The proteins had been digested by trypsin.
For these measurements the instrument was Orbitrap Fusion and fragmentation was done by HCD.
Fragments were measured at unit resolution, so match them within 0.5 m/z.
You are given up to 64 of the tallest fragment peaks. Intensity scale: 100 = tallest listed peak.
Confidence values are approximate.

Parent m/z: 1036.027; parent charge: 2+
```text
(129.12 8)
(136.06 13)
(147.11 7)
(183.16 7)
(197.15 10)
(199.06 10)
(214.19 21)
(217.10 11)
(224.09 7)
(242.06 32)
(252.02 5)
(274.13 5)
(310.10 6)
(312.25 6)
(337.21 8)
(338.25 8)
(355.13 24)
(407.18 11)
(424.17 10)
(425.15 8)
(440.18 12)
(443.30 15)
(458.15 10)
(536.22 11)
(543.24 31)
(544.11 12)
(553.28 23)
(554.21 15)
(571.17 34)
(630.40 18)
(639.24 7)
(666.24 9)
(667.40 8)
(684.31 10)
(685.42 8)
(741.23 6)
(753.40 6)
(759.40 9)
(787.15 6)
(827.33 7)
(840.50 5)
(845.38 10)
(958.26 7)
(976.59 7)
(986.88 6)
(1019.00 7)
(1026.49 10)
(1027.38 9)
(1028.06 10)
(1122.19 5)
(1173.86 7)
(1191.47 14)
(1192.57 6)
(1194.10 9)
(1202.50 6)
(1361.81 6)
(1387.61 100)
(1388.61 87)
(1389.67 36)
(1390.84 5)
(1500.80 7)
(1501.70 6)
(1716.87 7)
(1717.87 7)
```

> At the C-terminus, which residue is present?
K (lysine).

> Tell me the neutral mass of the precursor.
First m/z − 1.00728, then × 2: 2070.039 Da.

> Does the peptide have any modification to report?
None to report.

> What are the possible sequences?
QLISEIPVTDSEESPELGK, secure

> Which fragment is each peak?
1387.61: y13+, 1388.61: y13+ 13C, 571.17: b5+, 242.06: b2+, 543.24: y5+, 355.13: b3+, 553.28: b5-H2O+, 214.19: a2+, 630.40: y6+, 1191.47: y11+, 544.11: y5+ 13C, 424.17: b4-H2O+, 684.31: b6+, 666.24: b6-H2O+, 759.40: y7+, 338.25: b3-NH3+, 129.12: y1-H2O+, 337.21: b3-H2O+, 1716.87: y16+, 224.09: b2-H2O+, 147.11: y1+, 1717.87: y16+ 13C, 753.40: a7+, 741.23: y7-H2O+, 1192.57: y11+ 13C

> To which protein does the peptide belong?
EIF-2-alpha kinase activator GCN1-like (gcn1.S, A0A8J0UA78), residues 617 to 635; it is shared, with other genes numbering 1.

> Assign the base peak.
m/z: 1387.61 | Ion: y13+ | Description: the last 13 residues (PVTDSEESPELGK), charge 1+